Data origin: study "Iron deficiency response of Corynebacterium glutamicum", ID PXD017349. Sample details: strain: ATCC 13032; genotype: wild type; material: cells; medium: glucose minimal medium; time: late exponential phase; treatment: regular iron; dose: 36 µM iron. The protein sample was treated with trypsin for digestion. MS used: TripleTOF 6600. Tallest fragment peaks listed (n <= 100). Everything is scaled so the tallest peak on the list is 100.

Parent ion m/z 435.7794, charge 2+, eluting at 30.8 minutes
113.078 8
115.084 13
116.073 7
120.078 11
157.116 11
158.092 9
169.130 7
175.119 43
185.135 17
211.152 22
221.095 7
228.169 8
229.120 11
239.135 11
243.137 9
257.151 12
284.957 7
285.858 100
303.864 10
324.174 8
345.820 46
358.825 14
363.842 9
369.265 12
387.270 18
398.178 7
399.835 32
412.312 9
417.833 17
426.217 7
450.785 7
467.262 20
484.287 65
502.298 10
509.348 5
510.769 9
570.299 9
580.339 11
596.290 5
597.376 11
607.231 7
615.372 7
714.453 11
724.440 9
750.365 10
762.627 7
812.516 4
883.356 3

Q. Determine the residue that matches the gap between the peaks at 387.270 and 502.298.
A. The observed gap, 115.028, agrees with the residue mass of aspartate (D), 115.027.

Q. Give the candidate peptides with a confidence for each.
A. RVIDLVR (prob. 99%)

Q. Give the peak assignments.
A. 158.092 = y_1-17, 175.119 = y_1, 243.137 = y_4-17(2+), 369.265 = b_3, 387.270 = y_3, 467.262 = b_4-17, 484.287 = b_4, 502.298 = y_4, 580.339 = b_5-17, 597.376 = b_5, 615.372 = y_5, 714.453 = y_6

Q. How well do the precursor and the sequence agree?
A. The deviation from the calculated m/z of 435.7796 is -0.5 ppm.

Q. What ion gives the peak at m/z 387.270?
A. The ion y_3 gives the peak at m/z 387.270; it corresponds to the last 3 residues (LVR), charge 1+.